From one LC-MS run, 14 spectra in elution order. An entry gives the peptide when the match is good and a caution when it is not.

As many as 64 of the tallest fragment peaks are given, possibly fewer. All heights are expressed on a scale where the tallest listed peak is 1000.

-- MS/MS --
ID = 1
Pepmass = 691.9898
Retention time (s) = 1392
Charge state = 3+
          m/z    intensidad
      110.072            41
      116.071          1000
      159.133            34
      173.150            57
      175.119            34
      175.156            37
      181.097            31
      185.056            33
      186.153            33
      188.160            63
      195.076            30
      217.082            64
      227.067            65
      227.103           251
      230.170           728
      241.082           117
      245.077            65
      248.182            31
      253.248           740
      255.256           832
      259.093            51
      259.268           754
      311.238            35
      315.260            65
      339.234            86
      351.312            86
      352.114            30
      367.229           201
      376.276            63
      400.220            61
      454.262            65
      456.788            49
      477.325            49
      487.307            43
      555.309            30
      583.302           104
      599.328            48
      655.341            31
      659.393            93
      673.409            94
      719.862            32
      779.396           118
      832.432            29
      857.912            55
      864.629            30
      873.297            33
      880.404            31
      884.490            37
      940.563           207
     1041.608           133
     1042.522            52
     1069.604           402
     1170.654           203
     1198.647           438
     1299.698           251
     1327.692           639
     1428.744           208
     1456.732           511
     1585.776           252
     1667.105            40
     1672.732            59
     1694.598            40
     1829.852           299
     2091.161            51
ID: [TMT6plex]-HSEK[TMT6plex]EEEEEEDEP
Probability correct: 99%
Peak annotations: H immonium = 110.072 | y1 = 116.071 | internal SE = 217.082 | internal ED-18 = 227.067 | y2-18 = 227.103 | tag ion = 230.170 | internal EE-18 = 241.082 | internal ED = 245.077 | internal EE = 259.093 | a1 = 339.234 | b1 = 367.229 | b2 = 454.262 | internal EK[TMT6plex] = 487.307 | a3 = 555.309 | b3 = 583.302 | b7-18(2+) = 655.341 | b8-18(2+) = 719.862 | b10(2+) = 857.912 | b4 = 940.563 | a5 = 1041.608 | b5 = 1069.604 | a6 = 1170.654 | b6 = 1198.647 | a7 = 1299.698 | b7 = 1327.692 | a8 = 1428.744 | b8 = 1456.732 | b9 = 1585.776 | b11 = 1829.852

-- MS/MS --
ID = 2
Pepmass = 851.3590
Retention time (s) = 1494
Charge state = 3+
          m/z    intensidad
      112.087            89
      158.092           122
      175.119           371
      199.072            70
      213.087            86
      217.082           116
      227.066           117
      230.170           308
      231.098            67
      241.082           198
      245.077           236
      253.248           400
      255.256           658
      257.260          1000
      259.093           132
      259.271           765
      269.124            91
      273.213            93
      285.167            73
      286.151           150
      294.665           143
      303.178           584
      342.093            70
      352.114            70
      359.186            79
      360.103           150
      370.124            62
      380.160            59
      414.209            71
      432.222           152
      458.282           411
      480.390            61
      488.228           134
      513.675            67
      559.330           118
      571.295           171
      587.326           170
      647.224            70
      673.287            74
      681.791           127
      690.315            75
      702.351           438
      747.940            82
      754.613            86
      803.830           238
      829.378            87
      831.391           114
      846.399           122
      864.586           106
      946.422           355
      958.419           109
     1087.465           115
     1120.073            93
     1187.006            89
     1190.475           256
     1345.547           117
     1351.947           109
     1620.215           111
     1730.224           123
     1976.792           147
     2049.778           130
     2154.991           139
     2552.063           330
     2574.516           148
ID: [TMT6plex]-K[Succinyl]EDEDEDEEEEEEREQR
Probability correct: 90%
Peak annotations: R-17 immonium = 112.087 | y1-17 = 158.092 | y1 = 175.119 | internal ED-28 = 217.082 | internal ED-18 = 227.066 | tag ion = 230.170 | internal EE-28 = 231.098 | internal EE-18 = 241.082 | internal ED = 245.077 | internal EE = 259.093 | y2-18 = 285.167 | y2-17 = 286.151 | y4(2+) = 294.665 | y2 = 303.178 | internal DED-18 = 342.093 | y5(2+) = 359.186 | internal DED = 360.103 | y3-18 = 414.209 | y3 = 432.222 | b1 = 458.282 | y7(2+) = 488.228 | a2 = 559.330 | y4-17 = 571.295 | b2 = 587.326 | y10-17(2+) = 673.287 | y10(2+) = 681.791 | b3 = 702.351 | y12(2+) = 803.830 | y6-17 = 829.378 | b4 = 831.391 | y6 = 846.399 | b5 = 946.422 | y7-17 = 958.419 | y8-17 = 1087.465 | y10-17 = 1345.547 | prec = 2552.063

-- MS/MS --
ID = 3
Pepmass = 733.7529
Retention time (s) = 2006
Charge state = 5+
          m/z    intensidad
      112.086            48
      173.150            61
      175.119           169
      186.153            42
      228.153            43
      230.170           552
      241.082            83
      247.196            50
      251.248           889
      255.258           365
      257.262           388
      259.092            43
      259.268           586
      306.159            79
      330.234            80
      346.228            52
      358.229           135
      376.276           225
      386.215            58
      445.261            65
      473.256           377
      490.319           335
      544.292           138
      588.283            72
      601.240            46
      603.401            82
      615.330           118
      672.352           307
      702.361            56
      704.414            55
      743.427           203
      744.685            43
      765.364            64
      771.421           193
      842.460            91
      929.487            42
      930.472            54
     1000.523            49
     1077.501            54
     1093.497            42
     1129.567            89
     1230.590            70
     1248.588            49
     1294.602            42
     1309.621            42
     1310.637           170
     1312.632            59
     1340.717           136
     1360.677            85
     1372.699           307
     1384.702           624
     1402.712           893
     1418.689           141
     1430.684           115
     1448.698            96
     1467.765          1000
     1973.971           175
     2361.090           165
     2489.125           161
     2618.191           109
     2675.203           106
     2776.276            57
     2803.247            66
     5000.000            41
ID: [TMT6plex]-NEN[Deamidated]QQEQRK[TMT6plex]EDDEEEEQGEEEINK[TMT6plex]
Probability correct: 85%
Other possibilities: something else (15%)
Peak annotations: R-17 immonium = 112.086 | tag ion = 230.170 | y1 = 376.276 | a2 = 445.261 | b2 = 473.256 | y2 = 490.319 | b3 = 588.283 | y3 = 603.401 | b14(3+) = 744.685 | b12 = 1973.971 | b15 = 2361.090 | b17 = 2618.191 | b18 = 2675.203

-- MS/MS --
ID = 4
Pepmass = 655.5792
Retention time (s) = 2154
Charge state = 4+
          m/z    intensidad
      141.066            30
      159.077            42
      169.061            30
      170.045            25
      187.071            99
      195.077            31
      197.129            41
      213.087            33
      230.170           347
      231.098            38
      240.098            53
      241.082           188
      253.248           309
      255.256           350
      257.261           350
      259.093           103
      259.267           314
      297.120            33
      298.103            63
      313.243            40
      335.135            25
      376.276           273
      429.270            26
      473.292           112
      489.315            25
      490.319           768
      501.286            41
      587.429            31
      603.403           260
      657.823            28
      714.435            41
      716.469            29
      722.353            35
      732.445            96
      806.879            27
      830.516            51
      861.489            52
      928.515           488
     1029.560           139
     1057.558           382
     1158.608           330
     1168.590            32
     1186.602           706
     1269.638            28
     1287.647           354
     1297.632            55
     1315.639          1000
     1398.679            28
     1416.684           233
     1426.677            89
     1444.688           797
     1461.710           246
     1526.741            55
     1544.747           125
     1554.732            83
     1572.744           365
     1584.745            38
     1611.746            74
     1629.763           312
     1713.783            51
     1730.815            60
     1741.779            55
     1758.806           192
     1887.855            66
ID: none found

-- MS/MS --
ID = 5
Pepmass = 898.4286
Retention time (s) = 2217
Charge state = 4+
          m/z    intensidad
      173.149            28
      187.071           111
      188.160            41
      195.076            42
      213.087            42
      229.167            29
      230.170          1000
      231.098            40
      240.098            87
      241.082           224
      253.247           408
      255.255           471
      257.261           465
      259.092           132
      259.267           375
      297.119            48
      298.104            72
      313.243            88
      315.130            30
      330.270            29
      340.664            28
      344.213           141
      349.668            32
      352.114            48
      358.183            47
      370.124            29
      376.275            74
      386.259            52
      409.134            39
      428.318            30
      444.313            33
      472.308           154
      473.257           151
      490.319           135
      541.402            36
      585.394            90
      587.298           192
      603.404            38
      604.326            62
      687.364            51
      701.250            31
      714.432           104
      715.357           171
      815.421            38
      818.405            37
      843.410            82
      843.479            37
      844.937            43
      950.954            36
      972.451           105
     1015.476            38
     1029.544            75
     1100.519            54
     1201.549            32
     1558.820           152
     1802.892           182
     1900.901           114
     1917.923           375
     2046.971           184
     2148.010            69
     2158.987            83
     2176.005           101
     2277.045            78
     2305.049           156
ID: [TMT6plex]-NENQQEQTK[TMT6plex]EDDEEEEQGEEE[Dehydrated]INK[TMT6plex]
Probability correct: 60%
Other possibilities: [TMT6plex]-NENQQEQTK[TMT6plex]EDDEEEEQGEE[Dehydrated]EINK[TMT6plex] (15%); [TMT6plex]-NENQQEQTK[TMT6plex]EDDEEEEQGE[Dehydrated]EEINK[TMT6plex] (10%); something else (15%)
Localization is not certain.
Peak annotations (first sequence): tag ion = 230.170 | internal EQG-18 = 297.119 | internal EQG = 315.130 | b1 = 344.213 | internal EEE[Dehydrated]-18 = 352.114 | internal EEE[Dehydrated] = 370.124 | y1 = 376.275 | y2-18 = 472.308 | b2 = 473.257 | y2 = 490.319 | y3-18 = 585.394 | b3 = 587.298 | y3 = 603.404 | a4 = 687.364 | y4 = 714.432 | b4 = 715.357 | a5 = 815.421 | b5 = 843.410 | y5 = 843.479 | b12-17(2+) = 950.954 | b6 = 972.451 | b13-17(2+) = 1015.476 | y7 = 1029.544 | b7 = 1100.519 | b9 = 1558.820 | b11 = 1802.892 | b12-17 = 1900.901 | b12 = 1917.923 | b13 = 2046.971 | a14 = 2148.010 | b14-17 = 2158.987 | b14 = 2176.005 | a15 = 2277.045 | b15 = 2305.049

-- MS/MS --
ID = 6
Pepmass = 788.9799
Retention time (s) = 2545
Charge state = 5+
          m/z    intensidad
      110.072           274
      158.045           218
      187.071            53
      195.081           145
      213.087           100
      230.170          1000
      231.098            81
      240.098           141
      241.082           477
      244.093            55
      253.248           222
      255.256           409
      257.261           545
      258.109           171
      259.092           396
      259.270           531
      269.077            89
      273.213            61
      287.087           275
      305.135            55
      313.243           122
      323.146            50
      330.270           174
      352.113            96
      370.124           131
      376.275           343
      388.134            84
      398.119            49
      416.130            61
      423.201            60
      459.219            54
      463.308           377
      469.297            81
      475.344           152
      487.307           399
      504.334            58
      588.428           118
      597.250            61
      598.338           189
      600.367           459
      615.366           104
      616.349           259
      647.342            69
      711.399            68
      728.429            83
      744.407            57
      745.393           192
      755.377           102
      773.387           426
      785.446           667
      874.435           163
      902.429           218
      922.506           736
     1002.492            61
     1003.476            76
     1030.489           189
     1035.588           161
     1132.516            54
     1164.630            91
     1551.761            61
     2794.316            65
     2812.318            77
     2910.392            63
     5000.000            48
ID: [TMT6plex]-GEEK[Succinyl]EQVEEK[TMT6plex]EEEEEEEEEIHGQHSK[TMT6plex]
Probability correct: 80%
Other possibilities: something else (20%)
Peak annotations: H immonium = 110.072 | tag ion = 230.170 | internal HGQ = 323.146 | internal EEE-18 = 370.124 | y1 = 376.275 | internal EEE = 388.134 | y2 = 463.308 | internal EEK[TMT6plex]-18 = 598.338 | y3 = 600.367 | internal EEK[TMT6plex] = 616.349 | y9(2+) = 647.342 | y4-17 = 711.399 | y4 = 728.429 | a4 = 745.393 | b4-18 = 755.377 | b4 = 773.387 | y5 = 785.446 | a5 = 874.435 | b5 = 902.429 | y6 = 922.506 | a6 = 1002.492 | b6 = 1030.489 | y7 = 1035.588 | y8 = 1164.630 | y11 = 1551.761 | y19-18 = 2794.316 | y19 = 2812.318

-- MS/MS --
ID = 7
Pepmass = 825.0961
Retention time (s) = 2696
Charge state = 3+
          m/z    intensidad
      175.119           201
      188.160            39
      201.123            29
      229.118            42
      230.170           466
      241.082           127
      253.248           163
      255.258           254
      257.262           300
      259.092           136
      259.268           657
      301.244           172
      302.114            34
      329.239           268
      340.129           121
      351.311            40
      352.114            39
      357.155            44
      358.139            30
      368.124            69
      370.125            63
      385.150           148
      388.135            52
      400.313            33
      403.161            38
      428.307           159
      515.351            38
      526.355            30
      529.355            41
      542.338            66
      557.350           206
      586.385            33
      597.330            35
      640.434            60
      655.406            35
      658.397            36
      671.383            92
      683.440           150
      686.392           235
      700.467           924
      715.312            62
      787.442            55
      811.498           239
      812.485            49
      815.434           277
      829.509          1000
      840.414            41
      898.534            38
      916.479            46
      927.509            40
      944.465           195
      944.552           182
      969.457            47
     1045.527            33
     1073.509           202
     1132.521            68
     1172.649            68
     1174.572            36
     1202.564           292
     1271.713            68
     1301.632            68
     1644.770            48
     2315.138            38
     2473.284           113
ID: no reliable match

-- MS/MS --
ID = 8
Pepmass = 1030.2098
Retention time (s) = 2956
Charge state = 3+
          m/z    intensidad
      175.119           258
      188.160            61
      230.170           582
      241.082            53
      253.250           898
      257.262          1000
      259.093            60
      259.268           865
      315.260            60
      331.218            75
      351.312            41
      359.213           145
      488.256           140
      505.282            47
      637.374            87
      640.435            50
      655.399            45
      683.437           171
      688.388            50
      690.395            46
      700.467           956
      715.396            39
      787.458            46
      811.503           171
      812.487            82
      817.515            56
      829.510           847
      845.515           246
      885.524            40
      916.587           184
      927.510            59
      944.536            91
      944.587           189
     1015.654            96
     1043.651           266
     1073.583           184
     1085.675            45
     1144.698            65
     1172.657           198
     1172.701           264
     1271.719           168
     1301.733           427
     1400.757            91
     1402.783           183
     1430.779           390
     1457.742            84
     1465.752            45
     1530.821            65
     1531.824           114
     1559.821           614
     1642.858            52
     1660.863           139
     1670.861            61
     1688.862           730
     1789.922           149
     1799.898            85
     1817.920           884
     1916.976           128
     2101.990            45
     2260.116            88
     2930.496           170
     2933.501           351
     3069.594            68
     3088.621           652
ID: no reliable match

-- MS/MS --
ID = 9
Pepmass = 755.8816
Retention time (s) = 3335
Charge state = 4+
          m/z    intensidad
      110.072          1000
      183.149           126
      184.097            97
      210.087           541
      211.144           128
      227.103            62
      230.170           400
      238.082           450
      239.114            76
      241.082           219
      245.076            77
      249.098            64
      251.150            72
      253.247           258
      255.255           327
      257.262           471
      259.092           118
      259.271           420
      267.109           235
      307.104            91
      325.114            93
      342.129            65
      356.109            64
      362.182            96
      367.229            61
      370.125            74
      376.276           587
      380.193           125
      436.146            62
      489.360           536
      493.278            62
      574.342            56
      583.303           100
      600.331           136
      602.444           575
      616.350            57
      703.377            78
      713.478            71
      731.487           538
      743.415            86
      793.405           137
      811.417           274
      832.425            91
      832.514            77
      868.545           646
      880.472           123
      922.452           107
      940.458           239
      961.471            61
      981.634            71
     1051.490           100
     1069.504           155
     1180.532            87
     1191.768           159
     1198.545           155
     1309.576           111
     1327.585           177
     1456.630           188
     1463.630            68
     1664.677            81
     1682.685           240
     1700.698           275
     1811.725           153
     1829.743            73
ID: [TMT6plex]-HSEK[Succinyl]EEEEEEDEPLIHEIIK[TMT6plex]
Probability correct: 90%
Peak annotations: H immonium = 110.072 | internal PL-28 = 183.149 | internal PL = 211.144 | internal EP = 227.103 | tag ion = 230.170 | internal HE-28 = 239.114 | internal EE-18 = 241.082 | internal ED = 245.076 | internal HE-18 = 249.098 | internal IH = 251.150 | internal EE = 259.092 | internal HE = 267.109 | internal DEP = 342.129 | internal IHE-18 = 362.182 | b1 = 367.229 | y1 = 376.276 | internal IHE = 380.193 | y2 = 489.360 | internal LIHE = 493.278 | b3 = 583.303 | y3 = 602.444 | y4-18 = 713.478 | y4 = 731.487 | b4-18 = 793.405 | b4 = 811.417 | y5 = 868.545 | b5-18 = 922.452 | b5 = 940.458 | y6 = 981.634 | b6-18 = 1051.490 | b6 = 1069.504 | b7-18 = 1180.532 | y8 = 1191.768 | b7 = 1198.545 | b8-18 = 1309.576 | b8 = 1327.585 | b9 = 1456.630 | b11-18 = 1682.685 | b11 = 1700.698 | b12-18 = 1811.725 | b12 = 1829.743

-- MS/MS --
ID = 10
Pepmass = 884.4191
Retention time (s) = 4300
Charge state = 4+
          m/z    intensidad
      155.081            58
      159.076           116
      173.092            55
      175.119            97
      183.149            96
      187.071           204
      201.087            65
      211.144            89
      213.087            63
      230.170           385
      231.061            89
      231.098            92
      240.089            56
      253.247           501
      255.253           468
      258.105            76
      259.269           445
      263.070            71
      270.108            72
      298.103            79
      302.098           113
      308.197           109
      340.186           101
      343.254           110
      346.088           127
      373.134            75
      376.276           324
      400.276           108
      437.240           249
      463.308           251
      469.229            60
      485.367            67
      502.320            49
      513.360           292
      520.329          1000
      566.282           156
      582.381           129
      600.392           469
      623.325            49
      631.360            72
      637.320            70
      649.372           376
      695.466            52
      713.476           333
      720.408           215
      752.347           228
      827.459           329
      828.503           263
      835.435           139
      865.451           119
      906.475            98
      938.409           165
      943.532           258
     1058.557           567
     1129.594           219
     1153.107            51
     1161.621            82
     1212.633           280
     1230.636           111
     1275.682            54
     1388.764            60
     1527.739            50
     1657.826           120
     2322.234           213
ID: [TMT6plex]-LGLSIDDDAVEADADM[Oxidation]PPLEEADADAEGSK[TMT6plex] at M+1
Probability correct: 65%
Other possibilities: [TMT6plex]-LGLSIDDDAVEADADMP[Oxidation]PLEEADADAEGSK[TMT6plex] at M+1 (10%); [TMT6plex]-LGLSIDDDAVEADADMPP[Oxidation]LEEADADAEGSK[TMT6plex] at M+1 (10%)
Localization is not certain.
Peak annotations (first sequence): internal DA-28 = 159.076 | internal EA-28 = 173.092 | internal PL-28 = 183.149 | internal DA = 187.071 | internal EA = 201.087 | internal PL = 211.144 | tag ion = 230.170 | internal DD = 231.061 | internal DM[Oxidation] = 263.070 | internal DDA = 302.098 | internal PPL = 308.197 | internal PLE = 340.186 | b1 = 343.254 | internal DDD = 346.088 | internal ADAD = 373.134 | y1 = 376.276 | b2 = 400.276 | internal PPLE = 437.240 | y2 = 463.308 | internal PLEE = 469.229 | a3 = 485.367 | y3-18 = 502.320 | b3 = 513.360 | y3 = 520.329 | internal PPLEE = 566.282 | b4-18 = 582.381 | b4 = 600.392 | y4-18 = 631.360 | internal PPLEEA = 637.320 | y4 = 649.372 | b5-18 = 695.466 | b5 = 713.476 | y5 = 720.408 | b6 = 828.503 | y6 = 835.435 | y7 = 906.475 | b7 = 943.532 | b8 = 1058.557 | b9 = 1129.594 | y14 = 1657.826

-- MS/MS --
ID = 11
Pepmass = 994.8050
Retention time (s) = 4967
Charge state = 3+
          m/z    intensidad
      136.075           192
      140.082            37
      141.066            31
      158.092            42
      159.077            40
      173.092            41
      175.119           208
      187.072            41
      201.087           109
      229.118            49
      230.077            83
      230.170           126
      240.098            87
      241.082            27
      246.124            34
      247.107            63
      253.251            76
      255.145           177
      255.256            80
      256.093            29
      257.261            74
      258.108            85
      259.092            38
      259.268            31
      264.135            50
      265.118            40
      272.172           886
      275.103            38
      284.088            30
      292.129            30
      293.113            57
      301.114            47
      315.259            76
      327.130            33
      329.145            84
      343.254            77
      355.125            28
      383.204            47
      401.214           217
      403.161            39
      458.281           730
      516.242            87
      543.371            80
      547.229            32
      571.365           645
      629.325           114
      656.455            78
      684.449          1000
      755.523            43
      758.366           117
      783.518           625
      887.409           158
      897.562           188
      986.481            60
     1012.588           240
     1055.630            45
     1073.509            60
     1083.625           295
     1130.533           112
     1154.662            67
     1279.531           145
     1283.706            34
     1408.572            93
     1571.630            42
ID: [+229.1629]-IDILVNN[+0.9840]AAEQYEC[+45.9877]GSVEEIDEPR
Probability correct: 90%
Peak annotations: Y immonium = 136.075 | y1-17 = 158.092 | internal N[+0.9840]A-28 = 159.077 | internal AE-28 = 173.092 | y1 = 175.119 | internal N[+0.9840]A = 187.072 | internal AE = 201.087 | internal DI = 229.118 | internal NN[+0.9840] = 230.077 | tag ion = 230.170 | internal EQ-18 = 240.098 | internal EE-18 = 241.082 | y2-17 = 255.145 | internal EQ = 258.108 | internal EE = 259.092 | internal QY-28 = 264.135 | internal YE-28 = 265.118 | y2 = 272.172 | internal YE-18 = 275.103 | internal QY = 292.129 | internal YE = 293.113 | internal NN[+0.9840]A = 301.114 | a1 = 315.259 | internal VNN[+0.9840] = 329.145 | b1 = 343.254 | y3-18 = 383.204 | y3 = 401.214 | b2 = 458.281 | y4 = 516.242 | a3 = 543.371 | b3 = 571.365 | y5 = 629.325 | a4 = 656.455 | b4 = 684.449 | a5 = 755.523 | y6 = 758.366 | b5 = 783.518 | y7 = 887.409 | b6 = 897.562 | y8 = 986.481 | b7 = 1012.588 | a8 = 1055.630 | y9 = 1073.509 | b8 = 1083.625 | y10 = 1130.533 | b9 = 1154.662 | y11 = 1279.531 | b10 = 1283.706 | y12 = 1408.572 | y13 = 1571.630

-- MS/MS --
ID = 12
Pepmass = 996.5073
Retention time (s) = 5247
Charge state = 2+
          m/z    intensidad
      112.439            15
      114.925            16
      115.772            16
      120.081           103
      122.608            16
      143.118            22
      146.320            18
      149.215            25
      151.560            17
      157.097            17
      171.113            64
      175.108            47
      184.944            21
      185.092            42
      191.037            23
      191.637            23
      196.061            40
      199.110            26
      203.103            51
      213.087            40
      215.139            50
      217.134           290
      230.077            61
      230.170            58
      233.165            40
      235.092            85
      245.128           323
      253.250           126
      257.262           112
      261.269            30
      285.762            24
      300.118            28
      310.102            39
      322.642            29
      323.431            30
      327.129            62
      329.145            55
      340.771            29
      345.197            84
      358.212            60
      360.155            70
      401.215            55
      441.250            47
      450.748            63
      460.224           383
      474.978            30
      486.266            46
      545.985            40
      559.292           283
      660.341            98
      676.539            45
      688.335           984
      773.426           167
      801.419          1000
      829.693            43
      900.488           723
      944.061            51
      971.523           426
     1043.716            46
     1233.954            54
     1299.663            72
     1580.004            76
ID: [TMT6plex]-DDVELVAVNDPFITTD
Probability correct: 99%
Peak annotations: F immonium = 120.081 | internal VA-28 = 143.118 | internal VA = 171.113 | internal TT-28 = 175.108 | internal DP-28 = 185.092 | internal TT = 203.103 | internal DP = 213.087 | internal IT = 215.139 | internal PF-28 = 217.134 | internal ND = 230.077 | tag ion = 230.170 | y2 = 235.092 | internal PF = 245.128 | internal NDP = 327.129 | internal VND = 329.145 | b1 = 345.197 | internal PFI = 358.212 | internal DPF = 360.155 | b2 = 460.224 | b3 = 559.292 | a4 = 660.341 | b4 = 688.335 | a5 = 773.426 | b5 = 801.419 | b6 = 900.488 | b7 = 971.523 | b10 = 1299.663

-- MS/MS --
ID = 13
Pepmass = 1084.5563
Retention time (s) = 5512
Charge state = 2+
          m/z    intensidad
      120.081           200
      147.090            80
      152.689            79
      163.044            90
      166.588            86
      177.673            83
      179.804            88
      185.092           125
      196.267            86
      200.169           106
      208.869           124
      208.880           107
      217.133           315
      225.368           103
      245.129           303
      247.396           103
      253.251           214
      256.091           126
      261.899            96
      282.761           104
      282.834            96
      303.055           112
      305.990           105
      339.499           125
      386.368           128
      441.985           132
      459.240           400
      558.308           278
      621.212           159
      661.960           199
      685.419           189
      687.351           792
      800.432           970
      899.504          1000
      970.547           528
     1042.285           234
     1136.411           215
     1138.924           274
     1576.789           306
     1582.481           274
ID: [TMT6plex]-NDVELVAINDPFITTDY
Probability correct: 65%
Other possibilities: something else (35%)
Peak annotations: F immonium = 120.081 | internal PF-28 = 217.133 | internal PF = 245.129 | b2 = 459.240 | b3 = 558.308 | b4 = 687.351 | b5 = 800.432 | b6 = 899.504 | b7 = 970.547

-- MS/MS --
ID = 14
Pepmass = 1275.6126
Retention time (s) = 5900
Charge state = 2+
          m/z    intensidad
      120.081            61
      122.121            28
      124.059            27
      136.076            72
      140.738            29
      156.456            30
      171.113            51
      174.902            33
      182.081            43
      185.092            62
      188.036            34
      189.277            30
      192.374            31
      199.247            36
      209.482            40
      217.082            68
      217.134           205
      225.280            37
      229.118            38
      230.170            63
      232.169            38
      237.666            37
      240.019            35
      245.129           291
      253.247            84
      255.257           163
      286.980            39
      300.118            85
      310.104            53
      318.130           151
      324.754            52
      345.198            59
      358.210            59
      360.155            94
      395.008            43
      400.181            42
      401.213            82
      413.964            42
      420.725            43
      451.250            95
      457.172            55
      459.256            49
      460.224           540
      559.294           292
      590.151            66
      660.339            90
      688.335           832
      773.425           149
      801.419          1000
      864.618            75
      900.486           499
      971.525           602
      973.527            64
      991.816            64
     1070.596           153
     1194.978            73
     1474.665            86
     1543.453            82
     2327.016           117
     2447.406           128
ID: [TMT6plex]-DDVELVAVNDPFITTDYMTY
Probability correct: 90%
Peak annotations: F immonium = 120.081 | Y immonium = 136.076 | internal VA = 171.113 | y1 = 182.081 | internal TD = 217.082 | internal PF-28 = 217.134 | internal VE = 229.118 | tag ion = 230.170 | internal PF = 245.129 | internal TTD-18 = 300.118 | internal TTD = 318.130 | b1 = 345.198 | internal PFI = 358.210 | internal DPF = 360.155 | internal AVND = 400.181 | b2 = 460.224 | b3 = 559.294 | a4 = 660.339 | b4 = 688.335 | a5 = 773.425 | b5 = 801.419 | b6 = 900.486 | b7 = 971.525 | b8 = 1070.596

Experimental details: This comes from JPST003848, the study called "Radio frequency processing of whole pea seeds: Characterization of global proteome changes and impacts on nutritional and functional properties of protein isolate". Sample from Lathyrus oleraceus subsp. oleraceus. The sample: material: seed protein isolate. The proteins were cleaved with trypsin. Tandem mass spectra were obtained on Q Exactive.